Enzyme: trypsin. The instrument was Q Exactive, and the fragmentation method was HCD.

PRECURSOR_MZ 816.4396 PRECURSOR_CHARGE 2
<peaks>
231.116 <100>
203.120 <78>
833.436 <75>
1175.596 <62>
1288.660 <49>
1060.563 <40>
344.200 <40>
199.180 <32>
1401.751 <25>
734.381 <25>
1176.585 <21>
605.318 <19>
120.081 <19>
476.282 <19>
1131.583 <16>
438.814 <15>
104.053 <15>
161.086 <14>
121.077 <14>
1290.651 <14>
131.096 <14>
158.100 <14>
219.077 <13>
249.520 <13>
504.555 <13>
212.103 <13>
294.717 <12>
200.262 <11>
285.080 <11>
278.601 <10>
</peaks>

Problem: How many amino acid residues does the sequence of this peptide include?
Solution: It has 14 residues.

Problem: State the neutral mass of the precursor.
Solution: Neutral mass: 1630.865 Da; formula: (m/z − 1.00728) × 2.

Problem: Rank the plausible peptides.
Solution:
#1 MVLIDNIVEETSLR | 99%

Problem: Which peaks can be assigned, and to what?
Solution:
231.116 → b2
203.120 → a2
833.436 → y7
1175.596 → y10
1288.660 → y11
1060.563 → y9
344.200 → b3
1401.751 → y12
605.318 → y5
476.282 → y4
104.053 → immonium M

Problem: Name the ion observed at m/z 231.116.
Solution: m/z 231.116: b2, the first 2 residues (MV), charge 1+.

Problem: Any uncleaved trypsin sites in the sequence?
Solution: None present.

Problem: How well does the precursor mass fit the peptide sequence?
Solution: Calc. m/z 816.4373, error +2.8 ppm.